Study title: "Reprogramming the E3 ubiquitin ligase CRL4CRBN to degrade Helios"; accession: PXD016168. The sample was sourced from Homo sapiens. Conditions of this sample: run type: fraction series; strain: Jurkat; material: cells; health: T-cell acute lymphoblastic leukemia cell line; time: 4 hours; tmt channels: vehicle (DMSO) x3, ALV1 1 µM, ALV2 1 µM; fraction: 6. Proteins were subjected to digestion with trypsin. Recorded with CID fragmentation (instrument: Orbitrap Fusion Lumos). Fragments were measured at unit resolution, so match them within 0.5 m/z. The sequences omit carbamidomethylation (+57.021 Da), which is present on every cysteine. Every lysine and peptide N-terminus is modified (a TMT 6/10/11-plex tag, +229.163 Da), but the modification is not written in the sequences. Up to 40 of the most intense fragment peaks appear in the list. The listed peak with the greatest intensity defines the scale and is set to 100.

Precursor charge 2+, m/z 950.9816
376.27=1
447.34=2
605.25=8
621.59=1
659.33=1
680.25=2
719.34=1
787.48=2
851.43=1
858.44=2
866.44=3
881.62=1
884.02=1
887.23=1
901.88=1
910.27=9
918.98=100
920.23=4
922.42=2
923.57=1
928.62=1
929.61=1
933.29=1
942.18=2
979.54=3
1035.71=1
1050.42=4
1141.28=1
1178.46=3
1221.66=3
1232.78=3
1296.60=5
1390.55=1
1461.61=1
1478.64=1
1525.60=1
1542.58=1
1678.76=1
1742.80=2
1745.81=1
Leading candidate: EMDNFLAQM(ox)EAK (prob. 99%)
Modified residues: oxidation on M9 | Formula: C76[13C]8H135N17[15N]2O26S2 | Theoretical neutral mass: 1899.9476 Da | Precursor mass error: +0.5 ppm | Bonds covered: 6 of 11 | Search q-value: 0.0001 | Protein's organism: Homo sapiens | Precursor neutral mass: 1899.949 Da
Assignments:
mz,ion
376.27,y1
851.43,y5
922.42,y6
1296.60,y9
605.25,b3
866.44,b5
979.54,b6
1050.42,b7
1178.46,b8
923.57,y6 M+1